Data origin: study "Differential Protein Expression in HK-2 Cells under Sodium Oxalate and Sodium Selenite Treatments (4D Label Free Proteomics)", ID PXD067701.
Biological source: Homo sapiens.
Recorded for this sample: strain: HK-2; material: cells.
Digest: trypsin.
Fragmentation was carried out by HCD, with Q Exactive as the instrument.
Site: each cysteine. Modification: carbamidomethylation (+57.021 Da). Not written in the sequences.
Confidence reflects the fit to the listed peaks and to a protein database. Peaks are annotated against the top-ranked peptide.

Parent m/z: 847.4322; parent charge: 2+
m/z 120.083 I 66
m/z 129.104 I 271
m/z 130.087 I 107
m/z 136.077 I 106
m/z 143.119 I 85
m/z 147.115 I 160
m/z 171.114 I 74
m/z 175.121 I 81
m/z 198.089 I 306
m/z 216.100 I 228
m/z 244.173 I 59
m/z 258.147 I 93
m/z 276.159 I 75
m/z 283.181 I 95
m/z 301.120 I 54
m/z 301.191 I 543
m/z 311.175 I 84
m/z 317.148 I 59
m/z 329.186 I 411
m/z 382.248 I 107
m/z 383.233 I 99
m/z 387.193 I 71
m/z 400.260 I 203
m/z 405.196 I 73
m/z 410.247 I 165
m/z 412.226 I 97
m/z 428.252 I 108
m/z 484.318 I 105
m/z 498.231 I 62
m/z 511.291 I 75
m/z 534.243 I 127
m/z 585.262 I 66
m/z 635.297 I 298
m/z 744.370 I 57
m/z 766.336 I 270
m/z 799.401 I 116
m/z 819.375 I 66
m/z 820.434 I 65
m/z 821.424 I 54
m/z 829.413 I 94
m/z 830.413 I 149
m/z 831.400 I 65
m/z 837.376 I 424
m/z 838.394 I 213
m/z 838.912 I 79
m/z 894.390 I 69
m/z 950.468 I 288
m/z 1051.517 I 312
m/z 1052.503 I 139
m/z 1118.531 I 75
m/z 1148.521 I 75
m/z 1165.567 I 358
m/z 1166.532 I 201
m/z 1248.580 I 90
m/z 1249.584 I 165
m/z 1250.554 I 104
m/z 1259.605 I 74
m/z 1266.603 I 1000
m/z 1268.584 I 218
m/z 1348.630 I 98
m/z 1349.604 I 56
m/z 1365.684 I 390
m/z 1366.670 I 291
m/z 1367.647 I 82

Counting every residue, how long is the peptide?
16 residues.

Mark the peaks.
147.115: y1 +K
276.159: y2 +E
534.243: y4 +EE
635.297: y5 +T
766.336: y6 +M
837.376: y7 +A
950.468: y8 +L
1051.517: y9 +T
1165.567: y10 +N
1266.603: y11 +T
1365.684: y12 +V
216.100: b3 +GTG
329.186: b4 +L
428.252: b5 +V
129.104: y1-18
130.087: y1-17
258.147: y2-18
387.193: y3-18
819.375: y7-18
1148.521: y10-17
1248.580: y11-18
1249.584: y11-17
1348.630: y12-17
198.089: b3-18
311.175: b4-18
410.247: b5-18
511.291: b6-18
301.191: a4
400.260: a5
838.912: precursor-17^2+
143.119: int. GL-28
171.114: int. GL
317.148: int. TNT

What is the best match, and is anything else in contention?
GTGLVTNTLAMTEEEK - confident

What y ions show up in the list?
y1, y2, y4, y5, y6, y7, y8, y9, y10, y11 and y12.

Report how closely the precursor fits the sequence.
From the calculated m/z, 847.4193, an error of +15.2 ppm follows.